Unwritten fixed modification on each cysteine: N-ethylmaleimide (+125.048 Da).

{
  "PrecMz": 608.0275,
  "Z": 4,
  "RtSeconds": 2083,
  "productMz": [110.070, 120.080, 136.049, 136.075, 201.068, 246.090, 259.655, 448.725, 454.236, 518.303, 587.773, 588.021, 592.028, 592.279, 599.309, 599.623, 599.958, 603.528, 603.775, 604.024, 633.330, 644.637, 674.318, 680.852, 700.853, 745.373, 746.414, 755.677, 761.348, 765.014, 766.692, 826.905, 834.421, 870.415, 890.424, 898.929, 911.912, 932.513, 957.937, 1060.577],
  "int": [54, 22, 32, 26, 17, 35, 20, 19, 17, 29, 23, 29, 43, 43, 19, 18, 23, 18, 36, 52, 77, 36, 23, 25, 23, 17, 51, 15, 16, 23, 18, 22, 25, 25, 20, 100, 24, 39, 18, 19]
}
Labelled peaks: 518.30 = y4, 259.66 = y4++, 633.33 = y5 +D, 746.41 = y6 +I, 932.51 = y8 +SV, 1060.58 = y9 +Q, 599.31 = y10++ +H, 680.85 = y11++ +Y, 454.24 = y11+++, 745.37 = y12++ +E, 826.91 = y13++ +Y, 870.42 = y14++ +S, 898.93 = y15++ +G, 599.62 = y15+++, 674.32 = y17+++ +SH, 761.35 = y19+++ +NF, 890.42 = y15-NH3++, 592.03 = parent-CH4SO++++, 603.53 = parent-H2O++++, 603.78 = parent-NH3++++, 110.07 = Imm-H, 120.08 = Imm-F, 136.08 = Imm-Y, 592.28 = parent-CH4SO++++ isotope, 599.96 = y15+++ isotope, 604.02 = parent-NH3++++ isotope
Assignment: M(ox)NFSHGSYEYHQSVIDNTRK - 99%
Calculated monoisotopic mass: 2428.0866 Da | Precursor error: -2.3 ppm | Bond coverage: 13 of 19 | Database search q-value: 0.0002 | Neutral mass: 2428.081 Da | Order taken from the database: N2-F3, S4-H5, S13-V14, N17-K20

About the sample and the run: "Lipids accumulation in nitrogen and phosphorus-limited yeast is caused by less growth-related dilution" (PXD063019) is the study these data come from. Species listed for the study: Yarrowia lipolytica and Rhodotorula toruloides. Conditions of this sample: strain: IFO0880; material: cells; method: label-free data-dependent acquisition, Orbitrap Fusion Lumos. The proteins had been digested by trypsin. How were the ions fragmented? By HCD.